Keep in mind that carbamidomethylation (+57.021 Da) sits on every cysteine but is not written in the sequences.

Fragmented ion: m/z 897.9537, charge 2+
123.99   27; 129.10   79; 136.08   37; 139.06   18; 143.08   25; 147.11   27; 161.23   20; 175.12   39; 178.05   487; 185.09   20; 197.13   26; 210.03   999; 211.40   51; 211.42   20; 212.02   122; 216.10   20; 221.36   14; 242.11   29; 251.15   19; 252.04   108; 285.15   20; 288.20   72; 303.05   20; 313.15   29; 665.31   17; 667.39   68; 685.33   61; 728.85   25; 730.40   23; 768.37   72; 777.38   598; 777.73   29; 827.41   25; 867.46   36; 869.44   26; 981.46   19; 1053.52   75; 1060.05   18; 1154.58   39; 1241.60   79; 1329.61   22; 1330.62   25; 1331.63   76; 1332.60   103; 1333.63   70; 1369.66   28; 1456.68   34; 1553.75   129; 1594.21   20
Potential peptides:
#1 AAVPSGASTGEHEALELR: 0.99
Modifications: none | Precursor error: +1.1 ppm | Bond coverage: 11 of 17 | Observed mass: 1793.893 Da
Ions assigned: b2 = 143.08, y1 = 175.12, internal SGA = 216.10, internal PSG = 242.11, y2 = 288.20, internal PSGA = 313.15, y13++ = 685.33, y14++ = 728.85, y6 = 730.40, y15-H2O++ = 768.37, y15++ = 777.38, y7 = 867.46, y9 = 1053.52, y10 = 1154.58, y11 = 1241.60, y13 = 1369.66, y14 = 1456.68, y15 = 1553.75

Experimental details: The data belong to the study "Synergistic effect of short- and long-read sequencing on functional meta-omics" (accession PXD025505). The study compares short-read, long-read and hybrid metagenomic assemblies for gene and protein prediction. For one human fecal sample from a healthy volunteer, metatranscriptomic and metaproteomic data were used to check the metagenome-based protein predictions. The single metaproteomic run is searched against the predicted protein databases. Experimental condition: organism: human gut metagenome; material: feces; clinical group: healthy; extract: protein fraction from sequential DNA/RNA/protein extraction, in-gel tryptic digest. Enzyme used for proteolysis: trypsin. Spectra were acquired on Q Exactive HF.